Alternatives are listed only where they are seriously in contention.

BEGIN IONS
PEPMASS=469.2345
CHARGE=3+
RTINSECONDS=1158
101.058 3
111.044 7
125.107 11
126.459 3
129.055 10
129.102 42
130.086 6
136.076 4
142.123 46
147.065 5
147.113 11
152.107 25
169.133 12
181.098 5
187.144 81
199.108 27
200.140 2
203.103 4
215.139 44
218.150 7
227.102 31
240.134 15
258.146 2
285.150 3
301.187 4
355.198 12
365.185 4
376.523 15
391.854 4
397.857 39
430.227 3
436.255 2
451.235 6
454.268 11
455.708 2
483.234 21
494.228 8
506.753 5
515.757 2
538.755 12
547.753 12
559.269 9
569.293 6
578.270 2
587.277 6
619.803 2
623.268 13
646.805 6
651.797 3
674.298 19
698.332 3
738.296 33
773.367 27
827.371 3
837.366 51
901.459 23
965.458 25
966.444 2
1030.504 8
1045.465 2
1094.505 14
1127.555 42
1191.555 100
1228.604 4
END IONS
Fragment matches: 129.102 [y1-H2O+]; 130.086 [y1-NH3+]; 147.113 [y1+]; 181.098 [TP-H2O internal]; 187.144 [a2+]; 199.108 [TP internal]; 200.140 [y2-H2O+]; 215.139 [b2+]; 218.150 [y2+]; 227.102 [PE internal]; 240.134 [EK-H2O internal]; 258.146 [EK internal]; 301.187 [y3-CH4SO+]; 355.198 [PEK internal]; 365.185 [y3+]; 397.857 [y10+++]; 430.227 [y4-CH4SO+]; 451.235 [y8-CH4SO++]; 454.268 [PEKV internal]; 483.234 [y8++]; 494.228 [y4+]; 515.757 [y9-CH4SO++]; 538.755 [y9-H2O++]; 547.753 [y9++]; 559.269 [y5-CH4SO+]; 569.293 [PEKVD internal]; 587.277 [y10-H2O++]; 623.268 [y5+]; 646.805 [y11++]; 674.298 [y6-CH4SO+]; 698.332 [PEKVDE internal]; 738.296 [y6+]; 773.367 [y7-CH4SO+]; 837.366 [y7+]; 901.459 [y8-CH4SO+]; 965.458 [y8+]; 1030.504 [y9-CH4SO+]; 1094.505 [y9+]; 1127.555 [y10-CH4SO+]; 1191.555 [y10+]; 1228.604 [y11-CH4SO+]
Putative peptide: LTPEKVDEEM(+15.99)AK, probability 99%
Monoisotopic mass: 1404.6806 Da | Precursor error: +0.7 ppm | Bonds covered: 11 of 11 | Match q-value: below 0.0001 | Protein: Vacuolar-sorting protein SNF7 (SMACR_03977, A0A8S9A368) | Residues: 122-133 | Protein's organism: Sordaria macrospora | Precursor neutral mass: 1404.682 Da

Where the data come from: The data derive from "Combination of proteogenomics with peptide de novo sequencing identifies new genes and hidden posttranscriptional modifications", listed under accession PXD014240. The sample was taken from Sordaria macrospora. Recorded for this sample: strain: R19027 (wild type); genotype: wild type; genome: PRJNA391581; material: mycelium; time: 7 days; medium: BMM liquid medium; method: trypsin digestion, pH 8. The digesting enzyme was trypsin.